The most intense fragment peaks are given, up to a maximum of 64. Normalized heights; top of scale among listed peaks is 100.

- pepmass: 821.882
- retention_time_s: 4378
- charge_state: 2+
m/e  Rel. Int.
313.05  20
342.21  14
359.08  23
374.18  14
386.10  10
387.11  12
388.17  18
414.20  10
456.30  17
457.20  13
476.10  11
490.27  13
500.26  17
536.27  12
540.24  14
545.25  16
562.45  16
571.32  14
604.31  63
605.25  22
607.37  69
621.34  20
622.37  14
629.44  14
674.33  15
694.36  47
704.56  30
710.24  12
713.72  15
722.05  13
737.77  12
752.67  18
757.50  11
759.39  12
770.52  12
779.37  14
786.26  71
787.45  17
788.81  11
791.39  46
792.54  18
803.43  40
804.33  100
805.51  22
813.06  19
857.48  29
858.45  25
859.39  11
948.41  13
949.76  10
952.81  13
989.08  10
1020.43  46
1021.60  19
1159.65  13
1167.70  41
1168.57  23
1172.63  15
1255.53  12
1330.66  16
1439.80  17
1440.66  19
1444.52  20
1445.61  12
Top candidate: AQLYFYYSAM[Oxidation]NAGK 0.99
PTMs: oxidation on M10
Molecular formula: C76H107N17O22S
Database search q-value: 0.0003
Measured neutral mass: 1641.749 Da
Order not shown by the fragments: A1-L3, M10-A12, G13-K14
Annotated peaks:
ion	m/z
b3	313.05
b4	476.10
y5	536.27
y6	607.37
y7	694.36
b6 or y13++	786.26
prec-H2O++	813.06
y8	857.48
y9	1020.43
y9 13C	1021.60
y10	1167.70
y10 13C	1168.57
y11	1330.66
b12	1439.80
b12 13C	1440.66

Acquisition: Protein digestion was performed with trypsin. Fragmentation mode: CID. Fragment m/z values are accurate only to about 0.5.